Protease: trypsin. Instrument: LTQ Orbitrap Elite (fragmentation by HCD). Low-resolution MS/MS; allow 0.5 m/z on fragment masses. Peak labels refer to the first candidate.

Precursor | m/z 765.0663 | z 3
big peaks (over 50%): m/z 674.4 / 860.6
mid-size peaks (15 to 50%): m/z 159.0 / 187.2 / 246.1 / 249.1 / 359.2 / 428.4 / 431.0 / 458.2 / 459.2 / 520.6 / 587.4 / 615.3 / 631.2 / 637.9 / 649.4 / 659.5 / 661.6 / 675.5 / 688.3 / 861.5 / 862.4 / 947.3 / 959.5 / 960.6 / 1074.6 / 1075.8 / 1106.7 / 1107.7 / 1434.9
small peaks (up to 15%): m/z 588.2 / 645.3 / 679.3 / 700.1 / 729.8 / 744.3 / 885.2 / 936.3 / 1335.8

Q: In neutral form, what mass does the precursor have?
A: 2292.177 Da, obtained as 3 × (m/z − 1.00728).

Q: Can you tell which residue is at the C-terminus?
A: The residue is arginine (R).

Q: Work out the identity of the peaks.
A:
159.0,Imm-W
246.1,y2
359.2,y3
428.4,b4
431.0,y7++
458.2,y4
587.4,y5
631.2,b6-NH3
674.4,y6
675.5,y6 iso1
700.1,y12-H2O++
860.6,y7
861.5,y7 iso1
959.5,y8
1074.6,y9
1075.8,y9 iso1
1106.7,b10
1107.7,b10 iso1

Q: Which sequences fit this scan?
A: KTVVGYTQNDLDVWSEVIAR
Confidence: firm, 99%